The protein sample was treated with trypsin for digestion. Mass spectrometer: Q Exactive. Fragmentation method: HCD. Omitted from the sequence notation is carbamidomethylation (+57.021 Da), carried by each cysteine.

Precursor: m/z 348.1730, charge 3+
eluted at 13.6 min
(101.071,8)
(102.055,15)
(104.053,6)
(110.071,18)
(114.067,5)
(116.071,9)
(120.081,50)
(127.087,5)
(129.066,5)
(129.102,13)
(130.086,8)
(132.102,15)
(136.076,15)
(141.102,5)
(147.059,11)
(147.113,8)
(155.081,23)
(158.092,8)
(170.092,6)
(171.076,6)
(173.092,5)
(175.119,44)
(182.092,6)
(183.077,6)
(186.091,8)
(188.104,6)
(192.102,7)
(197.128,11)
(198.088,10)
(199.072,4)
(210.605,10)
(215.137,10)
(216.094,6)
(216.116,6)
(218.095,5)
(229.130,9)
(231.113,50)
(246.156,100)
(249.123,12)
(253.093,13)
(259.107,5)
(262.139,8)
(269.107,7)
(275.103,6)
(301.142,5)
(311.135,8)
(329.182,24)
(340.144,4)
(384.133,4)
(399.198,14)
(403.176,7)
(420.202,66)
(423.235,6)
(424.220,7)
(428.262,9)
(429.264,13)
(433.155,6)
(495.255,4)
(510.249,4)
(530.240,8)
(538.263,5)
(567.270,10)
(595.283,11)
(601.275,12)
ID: QAEIAMHDK
Est. probability: 90%
Other contenders: none close
Formula: C43H71N13O15S | Monoisotopic mass: 1041.4913 Da | Mass error: +5.6 ppm | Matched intensity: 19% | Bond coverage: 5 of 8 | Order taken from the database: Q1-I4
Peak annotations: 110.071 = imm(H) | 102.055 = imm(E) | 399.198 = y(3) | 129.102 = y(1)-H2O | 601.275 = y(5) | 311.135 = b(3)-H2O | 101.071 = a(1) | 147.113 = y(1) | 130.086 = y(1)-NH3 | 530.240 = y(4) | 262.139 = y(2) | 424.220 = b(4)-H2O | 104.053 = imm(M) | 182.092 = b(2)-H2O | 183.077 = b(2)-NH3 | 301.142 = y(5)²⁺ | 495.255 = b(5)-H2O